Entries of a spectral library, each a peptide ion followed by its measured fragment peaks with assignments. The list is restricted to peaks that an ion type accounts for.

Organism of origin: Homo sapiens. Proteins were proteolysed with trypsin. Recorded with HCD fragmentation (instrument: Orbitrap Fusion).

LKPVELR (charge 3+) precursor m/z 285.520
101.108	7	K immonium
102.055	23	E immonium
158.093	12	y1-17
175.120	65	y1
200.122	5	y3-18^2+
242.187	6	b2
271.177	11	y2-17
288.204	100	y2
298.184	5	y5-18^2+
307.189	22	y5^2+
326.173	6	internal PVE
362.231	17	y6-18^2+
362.723	15	y6-17^2+
371.236	31	y6^2+
399.237	19	y3-18
417.247	51	y3
516.316	23	y4
595.359	17	y5-18
613.369	87	y5
Probability correct: 99%